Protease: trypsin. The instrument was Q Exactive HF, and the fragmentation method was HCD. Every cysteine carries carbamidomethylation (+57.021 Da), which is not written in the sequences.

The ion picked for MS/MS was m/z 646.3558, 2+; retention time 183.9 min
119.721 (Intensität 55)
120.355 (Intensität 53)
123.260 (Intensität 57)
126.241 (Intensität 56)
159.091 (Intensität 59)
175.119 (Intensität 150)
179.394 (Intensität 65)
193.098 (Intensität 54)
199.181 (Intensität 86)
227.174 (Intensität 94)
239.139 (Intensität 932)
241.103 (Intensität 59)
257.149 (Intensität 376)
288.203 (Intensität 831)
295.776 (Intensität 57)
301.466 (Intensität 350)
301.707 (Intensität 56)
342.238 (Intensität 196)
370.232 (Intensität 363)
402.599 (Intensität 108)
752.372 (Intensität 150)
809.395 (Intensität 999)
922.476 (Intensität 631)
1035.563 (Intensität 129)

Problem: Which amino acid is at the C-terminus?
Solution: That is arginine (R).

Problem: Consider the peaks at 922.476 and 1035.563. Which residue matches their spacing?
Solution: The peaks are 113.087 apart, matching leucine or isoleucine (L/I) with residue mass 113.084.

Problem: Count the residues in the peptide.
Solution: 10 residues.

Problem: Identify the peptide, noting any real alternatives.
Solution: [Acetyl]-TLILGYWDIR
Probability correct: 99%

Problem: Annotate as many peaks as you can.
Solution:
809.395	y6
239.139	b2-H2O
288.203	y2
922.476	y7
257.149	b2
370.232	b3
342.238	a3
175.119	y1
752.372	y5
1035.563	y8
227.174	internal-LI
199.181	internal-LI-CO
159.091	imm W

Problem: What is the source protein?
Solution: Glutathione S-transferase (A0A286ZNH2), residues 2 to 11 (shared; other genes: 21).

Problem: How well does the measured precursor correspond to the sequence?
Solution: Calculated m/z 646.3559 implies an error of -0.1 ppm.

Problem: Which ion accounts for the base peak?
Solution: Identity of m/z 809.395: y6 - the last 6 residues (GYWDIR), charge 1+.